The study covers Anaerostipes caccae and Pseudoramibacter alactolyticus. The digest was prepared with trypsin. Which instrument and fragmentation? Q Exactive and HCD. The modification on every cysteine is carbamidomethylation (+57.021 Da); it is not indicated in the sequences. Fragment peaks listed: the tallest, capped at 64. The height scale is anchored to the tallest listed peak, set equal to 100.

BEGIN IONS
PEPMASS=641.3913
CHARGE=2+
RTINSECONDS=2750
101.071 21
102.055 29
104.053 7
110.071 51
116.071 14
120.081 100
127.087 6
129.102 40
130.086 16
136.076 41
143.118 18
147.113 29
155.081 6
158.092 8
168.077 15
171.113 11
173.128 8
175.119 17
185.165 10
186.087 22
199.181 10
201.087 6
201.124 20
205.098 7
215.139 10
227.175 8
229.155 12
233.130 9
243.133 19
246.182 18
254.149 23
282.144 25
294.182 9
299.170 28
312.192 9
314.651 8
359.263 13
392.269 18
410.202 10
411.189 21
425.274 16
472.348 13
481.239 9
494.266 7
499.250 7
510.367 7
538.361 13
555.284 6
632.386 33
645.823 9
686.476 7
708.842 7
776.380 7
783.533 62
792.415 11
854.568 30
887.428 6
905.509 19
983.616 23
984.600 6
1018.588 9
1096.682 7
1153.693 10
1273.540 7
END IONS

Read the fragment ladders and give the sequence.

The neutral mass of the precursor (m/z 641.3913, 2+) is 1280.768 Da.

y ions, from the C-terminus, starting at water plus a proton (19.018):
y1 147.113: +128.095 = K
y2 246.182: +99.069 = V
y3 359.263: +113.081 = L/I
y4 472.348: +113.085 = L/I
y6 686.476: +214.128 = a gap, perhaps L/I + T
y7 783.533: +97.057 = P
y8 854.568: +71.035 = A
y9 983.616: +129.048 = E
y10 1096.682: +113.066 = L/I
Intact peptide (MH+) less the final y ion: 185.09 = a gap, perhaps A + N, or G + Q

b-ion ladder, read starting at the N-terminus, from a single proton (1.007):
b2 186.087: +185.080 = a gap, perhaps A + N, or G + Q
b3 299.170: +113.083 = L/I
b5 499.250: +200.080 = a gap, perhaps A + E

These steps get as far as [gap 185.080]LEAP[gap 214.128]LLVK, leaving the gaps open. Mass does not tell L from I, so L stands for either.

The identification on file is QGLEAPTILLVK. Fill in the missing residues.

185.080: QG, 185.080 by calculation
214.128: TI, 214.132 by calculation
Calculated mass 1280.770 Da; observed 1280.768 Da.

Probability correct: 99%
Peak assignments:
a1	101.071
Imm-E	102.055
y1-H2O	129.102
y1-NH3	130.086
internal GL-CO	143.118
y1	147.113
a2	158.092
b2-H2O	168.077
internal GL	171.113
b2	186.087
internal IL-CO	199.181
internal EA	201.087
internal TI	215.139
internal IL	227.175
y2-NH3	229.155
internal LE	243.133
y2	246.182
b3-NH3	282.144
internal PTI-H2O	294.182
b3	299.170
internal PTI	312.192
y3	359.263
y7++	392.269
b4-H2O	410.202
b4-NH3	411.189
internal PTIL	425.274
y4	472.348
b5-H2O	481.239
b5	499.250
internal PTILL	538.361
precursor-H2O++	632.386
y6	686.476
y7	783.533
b8-H2O	792.415
y8	854.568
b9-H2O	905.509
y9	983.616
b10-H2O	1018.588
y10	1096.682